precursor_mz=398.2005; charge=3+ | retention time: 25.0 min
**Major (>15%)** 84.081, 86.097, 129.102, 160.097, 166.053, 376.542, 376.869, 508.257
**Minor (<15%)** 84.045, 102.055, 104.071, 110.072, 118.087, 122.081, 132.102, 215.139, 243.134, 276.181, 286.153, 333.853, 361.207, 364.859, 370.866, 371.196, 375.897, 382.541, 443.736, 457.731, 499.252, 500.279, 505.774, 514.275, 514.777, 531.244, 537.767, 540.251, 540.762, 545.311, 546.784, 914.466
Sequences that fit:
1) IEREKEELM[+15.9949] (probable, 95%)
PTMs: oxidation on M9
Elemental formula: C49H85N13O19S
Error: -0.7 ppm
Bond coverage: 4 of 8
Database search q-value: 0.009
Residues whose order the peaks leave open: R3-E7
Marked peaks:
mz,ion
86.097,imm(L/I)
376.869,p-CH4SO³⁺
508.257,y8-CH4SO²⁺
84.081,imm(K-NH3)
166.053,y1
102.055,imm(E)
84.045,imm(E-H2O)
215.139,a2
540.251,y8²⁺
457.731,b7²⁺
514.275,b8²⁺
531.244,y8-H2O²⁺
243.134,b2
914.466,b7

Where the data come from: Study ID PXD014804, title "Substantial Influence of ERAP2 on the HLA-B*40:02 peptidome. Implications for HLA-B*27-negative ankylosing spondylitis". Sample species: Homo sapiens. The sample: strain: HMy2.C1R transfected with HLA-B*40:02; material: B lymphoblastoid cells; extract: HLA class I-bound peptides (W6/32 immunoaffinity, acid elution). Peptides analyzed as is, no protease digest. Instrument and fragmentation method: Q Exactive, HCD.